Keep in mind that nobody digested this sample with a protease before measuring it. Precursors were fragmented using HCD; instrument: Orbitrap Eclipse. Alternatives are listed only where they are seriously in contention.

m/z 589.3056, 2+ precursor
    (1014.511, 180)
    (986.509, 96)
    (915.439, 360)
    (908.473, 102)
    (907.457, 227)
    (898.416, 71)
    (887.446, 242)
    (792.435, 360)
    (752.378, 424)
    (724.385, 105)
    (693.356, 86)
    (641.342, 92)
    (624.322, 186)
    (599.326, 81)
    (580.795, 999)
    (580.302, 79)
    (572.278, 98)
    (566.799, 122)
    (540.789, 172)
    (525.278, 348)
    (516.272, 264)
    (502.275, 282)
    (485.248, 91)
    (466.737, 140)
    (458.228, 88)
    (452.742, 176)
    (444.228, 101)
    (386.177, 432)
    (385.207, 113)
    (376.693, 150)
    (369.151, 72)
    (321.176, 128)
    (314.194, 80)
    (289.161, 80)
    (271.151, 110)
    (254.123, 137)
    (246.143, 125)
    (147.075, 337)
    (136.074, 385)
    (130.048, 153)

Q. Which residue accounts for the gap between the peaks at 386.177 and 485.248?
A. Spacing 99.071 -> valine (V), residue mass 99.068.

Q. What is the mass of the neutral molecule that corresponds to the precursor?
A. Applying (m/z − 1.00728) × 2 yields 1176.597 Da.

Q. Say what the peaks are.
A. y_1 at 147.075 | y_2 at 246.143 | y_5 at 693.356 | y_6 at 792.435 | y_7 at 907.457 | b_2 at 271.151 | b_3 at 386.177 | b_4 at 485.248 | b_5 at 641.342 | b_5^2+ at 321.176 | b_6^2+ at 385.207 | b_7^2+ at 466.737 | b_8^2+ at 516.272 | y_1-NH3 at 130.048 | b_2-NH3 at 254.123 | b_3-NH3 at 369.151 | b_5-NH3 at 624.322 | b_6-NH3 at 752.378 | b_6-NH3^2+ at 376.693 | b_7-NH3 at 915.439 | b_7-NH3^2+ at 458.228 | b_8-NH3 at 1014.511 | precursor-H2O^2+ at 580.302 | precursor-NH3^2+ at 580.795 | imm(Y) at 136.074

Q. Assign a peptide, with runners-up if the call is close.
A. NRDVRQYVQ - firm

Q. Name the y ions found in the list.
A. y1, y2, y5, y6 and y7.

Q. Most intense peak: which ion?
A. What appears at m/z 580.795 is precursor-NH3^2+, namely the whole peptide after loss of ammonia.

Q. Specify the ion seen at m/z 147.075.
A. The annotation at m/z 147.075 is y_1, which stands for the last residue (Q), charge 1+.